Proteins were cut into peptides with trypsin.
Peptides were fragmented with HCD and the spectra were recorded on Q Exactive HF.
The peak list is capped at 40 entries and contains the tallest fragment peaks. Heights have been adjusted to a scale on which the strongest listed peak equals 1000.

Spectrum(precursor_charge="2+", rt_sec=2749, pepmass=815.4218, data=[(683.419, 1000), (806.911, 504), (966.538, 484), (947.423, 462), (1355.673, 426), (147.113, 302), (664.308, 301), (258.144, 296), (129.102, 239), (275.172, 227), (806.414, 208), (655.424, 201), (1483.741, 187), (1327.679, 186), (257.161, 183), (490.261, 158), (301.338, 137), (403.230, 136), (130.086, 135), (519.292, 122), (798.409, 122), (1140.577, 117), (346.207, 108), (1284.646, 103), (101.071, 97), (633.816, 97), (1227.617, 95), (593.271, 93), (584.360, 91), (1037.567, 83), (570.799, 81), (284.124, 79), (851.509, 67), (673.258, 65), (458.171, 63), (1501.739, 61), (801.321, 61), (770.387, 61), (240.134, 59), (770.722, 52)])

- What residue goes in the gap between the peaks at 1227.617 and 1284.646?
  That is a gap of 57.029, so it matches glycine (G) (residue mass 57.021).

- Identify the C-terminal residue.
  Lysine, i.e. K.

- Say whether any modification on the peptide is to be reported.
  No modification to report.

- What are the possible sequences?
  1) RVGLSAVPADACSGAQK (confident, 99%)

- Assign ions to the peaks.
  {"101.07": "Q immonium", "129.10": "y1-18", "130.09": "y1-17", "147.11": "y1", "257.16": "y2-18", "258.14": "y2-17", "275.17": "y2", "284.12": "internal-PAD", "346.21": "y3", "403.23": "y4", "458.17": "internal-PADAC", "490.26": "y5", "519.29": "b11^2", "570.80": "b12^2", "584.36": "b6", "593.27": "y6", "633.82": "b14-18^2", "655.42": "a7", "664.31": "y7", "683.42": "b7", "806.41": "precursor-18^2", "806.91": "precursor-17^2", "851.51": "b9", "947.42": "y10", "966.54": "b10", "1037.57": "b11", "1140.58": "b12", "1227.62": "b13", "1284.65": "b14", "1327.68": "a15", "1355.67": "b15", "1483.74": "b16"}